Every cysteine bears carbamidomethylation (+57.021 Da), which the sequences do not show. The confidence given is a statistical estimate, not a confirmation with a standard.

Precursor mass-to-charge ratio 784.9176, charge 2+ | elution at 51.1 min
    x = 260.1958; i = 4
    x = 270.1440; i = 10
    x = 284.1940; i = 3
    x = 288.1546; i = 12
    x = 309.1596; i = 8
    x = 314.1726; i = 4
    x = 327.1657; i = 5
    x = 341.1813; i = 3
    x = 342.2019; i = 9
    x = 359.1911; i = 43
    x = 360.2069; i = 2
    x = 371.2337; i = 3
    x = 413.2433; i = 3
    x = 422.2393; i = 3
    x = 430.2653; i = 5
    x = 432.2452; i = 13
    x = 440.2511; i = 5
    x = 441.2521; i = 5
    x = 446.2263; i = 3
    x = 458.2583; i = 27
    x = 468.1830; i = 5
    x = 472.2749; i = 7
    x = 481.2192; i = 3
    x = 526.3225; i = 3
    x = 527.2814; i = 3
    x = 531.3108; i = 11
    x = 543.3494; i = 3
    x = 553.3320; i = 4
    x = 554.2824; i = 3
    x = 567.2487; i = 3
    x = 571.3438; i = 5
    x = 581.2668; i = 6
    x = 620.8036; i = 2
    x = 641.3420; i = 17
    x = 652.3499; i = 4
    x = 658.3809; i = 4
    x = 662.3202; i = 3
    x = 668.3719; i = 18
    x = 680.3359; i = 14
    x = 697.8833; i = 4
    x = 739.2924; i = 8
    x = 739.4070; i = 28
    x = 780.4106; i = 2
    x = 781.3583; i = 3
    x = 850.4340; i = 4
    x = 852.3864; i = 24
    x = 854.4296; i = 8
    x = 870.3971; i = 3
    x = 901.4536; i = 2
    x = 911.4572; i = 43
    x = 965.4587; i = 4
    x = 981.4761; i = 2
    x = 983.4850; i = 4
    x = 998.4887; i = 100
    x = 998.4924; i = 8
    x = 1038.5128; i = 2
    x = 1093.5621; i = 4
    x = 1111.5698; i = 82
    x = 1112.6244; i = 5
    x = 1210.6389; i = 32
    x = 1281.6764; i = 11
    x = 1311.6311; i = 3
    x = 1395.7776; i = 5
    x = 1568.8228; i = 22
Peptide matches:
* SSIAVLSGDAHVGDLK (near certain, 99%)
Formula: C67H113N19O24
Calculated mass: 1567.8206 Da
Share of listed intensity explained: 75%
Cleavages seen: 12 of 15
Precursor neutral mass: 1567.821 Da
Assigned peaks:
    x = 260.1958; i = 4; id = y2
    x = 270.1440; i = 10; id = b3-18
    x = 284.1940; i = 3; id = IAV internal
    x = 288.1546; i = 12; id = b3
    x = 309.1596; i = 8; id = unknown
    x = 314.1726; i = 4; id = unknown
    x = 327.1657; i = 5; id = unknown
    x = 341.1813; i = 3; id = b4-18
    x = 342.2019; i = 9; id = unknown
    x = 359.1911; i = 43; id = b4
    x = 360.2069; i = 2; id = unknown
    x = 371.2337; i = 3; id = unknown
    x = 413.2433; i = 3; id = unknown
    x = 422.2393; i = 3; id = unknown
    x = 430.2653; i = 5; id = a5
    x = 432.2452; i = 13; id = y4
    x = 440.2511; i = 5; id = b5-18
    x = 441.2521; i = 5; id = unknown
    x = 446.2263; i = 3; id = unknown
    x = 458.2583; i = 27; id = b5
    x = 468.1830; i = 5; id = unknown
    x = 472.2749; i = 7; id = unknown
    x = 481.2192; i = 3; id = unknown
    x = 526.3225; i = 3; id = unknown
    x = 527.2814; i = 3; id = unknown
    x = 531.3108; i = 11; id = y5
    x = 543.3494; i = 3; id = a6
    x = 553.3320; i = 4; id = b6-18
    x = 554.2824; i = 3; id = unknown
    x = 567.2487; i = 3; id = unknown
    x = 571.3438; i = 5; id = b6
    x = 581.2668; i = 6; id = unknown
    x = 620.8036; i = 2; id = unknown
    x = 641.3420; i = 17; id = y13^2+
    x = 652.3499; i = 4; id = unknown
    x = 658.3809; i = 4; id = b7
    x = 662.3202; i = 3; id = unknown
    x = 668.3719; i = 18; id = y6
    x = 680.3359; i = 14; id = unknown
    x = 697.8833; i = 4; id = y14^2+
    x = 739.2924; i = 8; id = unknown
    x = 739.4070; i = 28; id = y7
    x = 780.4106; i = 2; id = unknown
    x = 781.3583; i = 3; id = unknown
    x = 850.4340; i = 4; id = unknown
    x = 852.3864; i = 24; id = unknown
    x = 854.4296; i = 8; id = y8
    x = 870.3971; i = 3; id = unknown
    x = 901.4536; i = 2; id = b10
    x = 911.4572; i = 43; id = y9
    x = 965.4587; i = 4; id = unknown
    x = 981.4761; i = 2; id = unknown
    x = 983.4850; i = 4; id = unknown
    x = 998.4887; i = 100; id = y10
    x = 998.4924; i = 8; id = unknown
    x = 1038.5128; i = 2; id = b11
    x = 1093.5621; i = 4; id = y11-18
    x = 1111.5698; i = 82; id = y11
    x = 1112.6244; i = 5; id = unknown
    x = 1210.6389; i = 32; id = y12
    x = 1281.6764; i = 11; id = y13
    x = 1311.6311; i = 3; id = unknown
    x = 1395.7776; i = 5; id = unknown
    x = 1568.8228; i = 22; id = prec

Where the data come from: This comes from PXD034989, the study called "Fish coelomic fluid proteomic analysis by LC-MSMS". Protein digestion was performed with trypsin. Data were collected on timsTOF Pro.